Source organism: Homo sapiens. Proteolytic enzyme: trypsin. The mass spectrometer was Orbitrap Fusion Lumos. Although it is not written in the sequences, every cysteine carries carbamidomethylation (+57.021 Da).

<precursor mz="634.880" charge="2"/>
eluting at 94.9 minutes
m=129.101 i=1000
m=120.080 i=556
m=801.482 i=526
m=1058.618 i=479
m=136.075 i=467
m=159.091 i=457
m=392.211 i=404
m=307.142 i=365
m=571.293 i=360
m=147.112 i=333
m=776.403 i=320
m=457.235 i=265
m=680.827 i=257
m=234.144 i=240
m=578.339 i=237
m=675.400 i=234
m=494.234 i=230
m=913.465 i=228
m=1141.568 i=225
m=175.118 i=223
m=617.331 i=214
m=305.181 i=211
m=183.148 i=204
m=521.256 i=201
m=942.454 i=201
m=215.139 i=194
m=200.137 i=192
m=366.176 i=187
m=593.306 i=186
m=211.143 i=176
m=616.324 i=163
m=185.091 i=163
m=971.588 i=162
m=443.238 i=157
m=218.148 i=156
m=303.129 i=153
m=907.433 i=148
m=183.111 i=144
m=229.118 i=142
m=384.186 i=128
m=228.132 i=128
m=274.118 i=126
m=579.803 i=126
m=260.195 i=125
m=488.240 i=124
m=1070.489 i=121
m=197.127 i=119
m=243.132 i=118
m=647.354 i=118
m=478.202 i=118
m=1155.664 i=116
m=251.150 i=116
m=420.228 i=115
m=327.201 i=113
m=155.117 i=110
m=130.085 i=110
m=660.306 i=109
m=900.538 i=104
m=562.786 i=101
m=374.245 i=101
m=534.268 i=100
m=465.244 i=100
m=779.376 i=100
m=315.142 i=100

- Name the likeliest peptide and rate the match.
  1. LPSAVSQLVNLK, very high

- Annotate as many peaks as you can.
  y1-H2O at 129.101, y1-NH3 at 130.085, y1 at 147.112, a2 at 183.148, b2 at 211.143, y2 at 260.195, y3 at 374.245, y11^2 at 578.339, y7 at 801.482, y8 at 900.538, y9 at 971.588, y10 at 1058.618, y11 at 1155.664

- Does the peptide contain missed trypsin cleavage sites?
  Zero missed sites.